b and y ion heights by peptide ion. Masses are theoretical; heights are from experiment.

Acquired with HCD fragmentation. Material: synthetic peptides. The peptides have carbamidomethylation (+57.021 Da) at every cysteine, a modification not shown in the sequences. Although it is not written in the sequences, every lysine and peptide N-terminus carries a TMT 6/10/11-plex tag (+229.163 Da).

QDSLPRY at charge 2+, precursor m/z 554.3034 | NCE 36
182.08 19 (y1+),
338.18 5 (y2+),
358.23 18 (b1+),
435.24 14 (y3+),
463.77 34 (b6++),
548.32 8 (y4+),
560.29 87 (b3+),
635.35 100 (y5+),
673.37 93 (b4+),
750.38 22 (y6+),
770.42 16 (b5+)

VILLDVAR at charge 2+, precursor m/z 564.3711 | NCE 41
175.12 83 (y1+),
246.16 9 (y2+),
329.24 49 (b1+),
345.22 100 (y3+),
442.32 41 (b2+),
460.25 6 (y4+),
555.41 45 (b3+),
573.34 8 (y5+),
668.49 15 (b4+),
686.42 13 (y6+),
783.52 98 (b5+),
799.50 30 (y7+),
882.59 9 (b6+),
953.62 6 (b7+)

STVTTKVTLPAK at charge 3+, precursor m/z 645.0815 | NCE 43
272.69 2 (y3++),
317.20 18 (b1+),
376.28 48 (y1+),
418.25 30 (b2+),
447.31 14 (y2+),
517.32 22 (b3+),
538.84 27 (b6++),
544.37 100 (y3+),
588.37 19 (b7++),
607.92 4 (y7++),
618.37 17 (b4+),
638.90 24 (b8++),
657.45 12 (y4+),
695.44 7 (b9++),
708.96 3 (y9++),
719.41 9 (b5+),
758.50 16 (y5+),
1076.67 4 (b6+),
1276.79 2 (b8+)

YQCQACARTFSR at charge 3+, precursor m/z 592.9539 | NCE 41
175.12 81 (y1+),
262.15 13 (y2+),
369.21 7 (y6++),
393.23 47 (b1+),
409.22 17 (y3+),
449.22 4 (y7++),
484.74 6 (y8++),
510.27 41 (y4+),
521.29 100 (b2+),
548.77 5 (y9++),
628.78 9 (y10++),
634.30 11 (b8++),
681.32 38 (b3+),
684.82 11 (b9++),
692.81 17 (y11++),
737.41 4 (y6+),
758.36 4 (b10++),
801.87 18 (b11++),
809.38 25 (b4+),
880.42 66 (b5+),
897.44 3 (y7+),
968.47 2 (y8+),
1040.45 5 (b6+),
1111.49 3 (b7+),
1256.56 3 (y10+)

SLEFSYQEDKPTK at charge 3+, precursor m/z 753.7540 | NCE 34
317.20 47 (b1+),
376.28 60 (y1+),
430.29 28 (b2+),
466.32 92 (y4++),
477.32 13 (y2+),
523.83 6 (y5++),
559.33 82 (b3+),
574.38 100 (y3+),
588.36 5 (y6++),
652.38 6 (y7++),
706.40 39 (b4+),
733.92 5 (y8++),
793.43 39 (b5+),
843.44 9 (b10++),
850.97 9 (y10++),
915.49 5 (y11++),
931.63 15 (y4+),
942.49 6 (b12++),
956.49 18 (b6+),
972.03 7 (y12++),
1046.66 4 (y5+),
1084.55 16 (b7+),
1213.59 10 (b8+),
1328.62 46 (b9+)

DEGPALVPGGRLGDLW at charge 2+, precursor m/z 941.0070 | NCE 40
205.10 10 (y1+),
318.18 5 (y2+),
345.20 100 (b1+),
474.24 62 (b2+),
531.26 38 (b3+),
628.31 11 (b4+),
639.85 8 (b11++),
696.40 1 (b12++),
699.35 61 (b5+),
724.91 1 (b13++),
759.41 2 (y6+),
782.42 49 (b14++),
812.44 60 (b6+),
816.44 2 (y7+),
838.96 3 (b15++),
873.46 2 (y8+),
911.50 34 (b7+),
970.51 39 (y9+),
1069.58 11 (y10+),
1122.60 1 (b10+),
1182.66 5 (y11+),
1253.70 2 (y12+),
1350.75 8 (y13+),
1407.77 16 (y14+),
1536.82 11 (y15+)

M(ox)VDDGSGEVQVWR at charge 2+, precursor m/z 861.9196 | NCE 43
175.12 100 (y1+),
361.20 30 (y2+),
377.21 20 (b1+),
460.27 19 (y3+),
476.27 2 (b2+),
588.33 17 (y4+),
591.30 3 (b3+),
687.39 41 (y5+),
706.33 3 (b4+),
816.44 5 (y6+),
850.38 3 (b6+),
873.46 26 (y7+),
907.40 5 (b7+),
960.49 7 (y8+),
1017.51 95 (y9+),
1036.45 8 (b8+),
1132.54 36 (y10+),
1247.57 11 (y11+),
1346.63 6 (y12+)

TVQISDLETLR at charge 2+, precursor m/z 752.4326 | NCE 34
175.12 54 (y1+),
288.20 9 (y2+),
331.22 48 (b1+),
389.25 35 (y3+),
430.29 31 (b2+),
518.29 4 (y4+),
558.34 40 (b3+),
631.38 100 (y5+),
671.43 21 (b4+),
746.40 6 (y6+),
758.46 9 (b5+),
833.44 17 (y7+),
873.49 68 (b6+),
946.52 13 (y8+),
986.57 8 (b7+),
1074.58 14 (y9+),
1115.61 16 (b8+),
1173.65 19 (y10+),
1216.66 6 (b9+),
1329.75 5 (b10+)

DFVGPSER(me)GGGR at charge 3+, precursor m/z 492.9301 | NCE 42
175.12 12 (y1+),
232.14 1 (y2+),
258.65 21 (y5++),
289.16 4 (y3+),
323.17 5 (y6++),
345.20 60 (b1+),
346.18 32 (y4+),
366.69 1 (y7++),
415.22 7 (y8++),
443.73 18 (y9++),
492.27 73 (b2+),
493.26 100 (y10++),
516.30 1 (y5+),
566.80 47 (y11++),
591.33 22 (b3+),
648.36 41 (b4+),
829.43 2 (y8+),
832.44 3 (b6+),
886.45 3 (y9+),
961.48 2 (b7+)

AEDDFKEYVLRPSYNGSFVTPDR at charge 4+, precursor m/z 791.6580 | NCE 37
175.12 45 (y1+),
294.16 1 (y5++),
301.21 9 (b1+),
387.20 2 (y3+),
411.21 1 (y7++),
430.25 7 (b2+),
488.25 2 (y4+),
545.28 25 (b3+),
582.82 22 (b6++),
587.31 2 (y5+),
647.34 58 (b7++),
660.30 51 (b4+),
728.87 74 (b8++),
734.38 3 (y6+),
748.37 25 (y13++),
778.41 100 (b9++),
786.42 5 (y18+++),
804.91 9 (y14++),
807.37 9 (b5+),
834.95 93 (b10++),
835.44 92 (y19+++),
854.44 5 (y15++),
873.79 6 (y20+++),
878.44 5 (y8+),
913.00 3 (b11++),
935.98 8 (y16++),
955.14 1 (y22+++),
992.48 5 (y9+),
997.17 10 (b22+++),
1000.50 3 (y17++),
1293.67 2 (b7+),
1339.63 6 (y12+),
1456.74 3 (b8+),
1495.73 3 (y13+),
1555.80 3 (b9+),
1668.89 5 (b10+)

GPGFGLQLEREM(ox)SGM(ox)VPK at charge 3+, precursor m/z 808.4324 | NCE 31
237.17 2 (y2++),
287.19 34 (b1+),
376.28 10 (y1+),
441.27 5 (b3+),
473.33 100 (y2+),
572.40 14 (y3+),
588.33 10 (b4+),
642.87 12 (b10++),
645.36 8 (b5+),
648.34 12 (y9++),
707.39 10 (b11++),
719.43 2 (y4+),
758.44 27 (b6+),
776.45 14 (y5+),
824.42 3 (b13++),
833.43 2 (y12++),
852.93 2 (b14++),
863.49 7 (y6+),
886.50 15 (b7+),
918.48 5 (y14++),
926.45 5 (b15++),
975.98 7 (b16++),
992.02 2 (y15++),
999.58 5 (b8+),
1128.63 10 (b9+)

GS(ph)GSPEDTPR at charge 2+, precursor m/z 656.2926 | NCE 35
175.12 26 (y1+),
272.17 28 (y2+),
287.19 11 (b1+),
373.22 100 (y3+),
454.19 13 (b2+),
488.25 12 (y4+),
511.21 3 (b3+),
714.34 29 (y6+),
801.37 5 (y7+),
824.34 7 (b6+),
858.40 29 (y8+),
939.37 30 (b7+)

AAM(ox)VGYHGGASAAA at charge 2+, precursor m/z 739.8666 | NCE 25
161.09 1 (y2+),
301.21 2 (b1+),
372.24 2 (b2+),
488.25 10 (b7++),
504.24 6 (y7+),
516.76 9 (b8++),
519.28 2 (b3+),
545.27 9 (b9++),
618.35 3 (b4+),
624.31 43 (b11++),
641.30 9 (y8+),
659.82 100 (b12++),
675.37 3 (b5+),
695.34 90 (b13++),
804.36 1 (y9+),
838.43 11 (b6+),
861.38 2 (y10+),
975.49 10 (b7+),
1032.51 1 (b8+)